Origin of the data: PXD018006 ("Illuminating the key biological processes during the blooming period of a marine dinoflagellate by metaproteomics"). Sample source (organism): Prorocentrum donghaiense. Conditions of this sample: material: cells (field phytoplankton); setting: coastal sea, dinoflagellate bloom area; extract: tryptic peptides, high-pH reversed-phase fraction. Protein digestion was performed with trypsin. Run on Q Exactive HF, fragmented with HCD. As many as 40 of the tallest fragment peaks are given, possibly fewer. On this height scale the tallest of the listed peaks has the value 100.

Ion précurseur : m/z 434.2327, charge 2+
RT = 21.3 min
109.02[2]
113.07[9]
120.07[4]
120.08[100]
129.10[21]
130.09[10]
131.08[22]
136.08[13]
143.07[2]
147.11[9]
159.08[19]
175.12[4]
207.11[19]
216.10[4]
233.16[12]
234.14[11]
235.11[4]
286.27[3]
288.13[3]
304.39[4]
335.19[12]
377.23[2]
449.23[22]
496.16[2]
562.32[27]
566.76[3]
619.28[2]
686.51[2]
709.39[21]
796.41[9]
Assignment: ASFLNTSK
Reliability: 0.99
PTMs: none | Chemical formula: C38H62N10O13 | Theoretical neutral mass: 866.4498 Da | Share of listed intensity explained: 83% | Source protein: Uncharacterized protein (PCOR1329_LOCUS39044, A0ABN9TH65) | Position in protein: 102-109 | Precursor neutral mass: 866.451 Da
Interpreted peaks: y1 = 147.11, y2 = 234.14, y3 = 335.19, y4 = 449.23, y5 = 562.32, y6 = 709.39, y7 = 796.41, b2 = 159.08, y1-H2O = 129.10, y1-NH3 = 130.09, b3-H2O = 288.13, a2 = 131.08, int(SF-CO) = 207.11, int(NT) = 216.10, int(SF) = 235.11, imm F = 120.08